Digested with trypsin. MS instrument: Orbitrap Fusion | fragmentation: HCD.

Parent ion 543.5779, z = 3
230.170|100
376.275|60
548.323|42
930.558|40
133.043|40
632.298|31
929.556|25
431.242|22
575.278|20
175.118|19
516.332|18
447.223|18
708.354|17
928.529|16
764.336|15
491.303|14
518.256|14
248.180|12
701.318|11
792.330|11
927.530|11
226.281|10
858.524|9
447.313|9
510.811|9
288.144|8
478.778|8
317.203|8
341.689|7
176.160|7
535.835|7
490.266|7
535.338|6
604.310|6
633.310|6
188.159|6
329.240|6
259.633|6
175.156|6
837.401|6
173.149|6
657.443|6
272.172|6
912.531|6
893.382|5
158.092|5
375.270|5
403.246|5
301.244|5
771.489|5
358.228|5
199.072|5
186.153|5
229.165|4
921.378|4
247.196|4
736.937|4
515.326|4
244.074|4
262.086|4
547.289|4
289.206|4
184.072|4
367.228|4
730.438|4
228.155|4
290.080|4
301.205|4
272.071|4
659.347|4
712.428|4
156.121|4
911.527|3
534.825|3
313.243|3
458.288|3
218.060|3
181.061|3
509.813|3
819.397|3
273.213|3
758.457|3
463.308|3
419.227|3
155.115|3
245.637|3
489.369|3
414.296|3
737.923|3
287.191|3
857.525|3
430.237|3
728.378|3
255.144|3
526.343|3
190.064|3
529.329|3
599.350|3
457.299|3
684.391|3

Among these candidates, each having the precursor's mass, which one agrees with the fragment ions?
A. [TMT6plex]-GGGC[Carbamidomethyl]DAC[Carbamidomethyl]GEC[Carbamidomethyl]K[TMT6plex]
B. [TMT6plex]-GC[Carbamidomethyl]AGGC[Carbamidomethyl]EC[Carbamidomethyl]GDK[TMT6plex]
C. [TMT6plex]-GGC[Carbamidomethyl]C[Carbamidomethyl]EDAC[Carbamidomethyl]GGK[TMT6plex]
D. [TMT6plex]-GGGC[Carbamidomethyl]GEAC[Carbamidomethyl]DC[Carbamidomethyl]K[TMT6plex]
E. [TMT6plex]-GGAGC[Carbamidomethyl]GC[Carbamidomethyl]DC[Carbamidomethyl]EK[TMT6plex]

Answer: B ([TMT6plex]-GC[Carbamidomethyl]AGGC[Carbamidomethyl]EC[Carbamidomethyl]GDK[TMT6plex]). Matched b and y fragment ions: 2 for A, 12 for B, 2 for C, 2 for D and 3 for E.

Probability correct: 0.99
Labelled peaks:
376.275  y1
491.303  y2
548.323  y3
708.354  y4
837.401  y5
287.191  b1
447.223  b2
518.256  b3
575.278  b4
632.298  b5
792.330  b6
921.378  b7
819.397  y5-18
419.227  a2
490.266  a3
547.289  a4
604.310  a5
764.336  a6
893.382  a7
133.043  imm. C(cam)
230.170  tag ion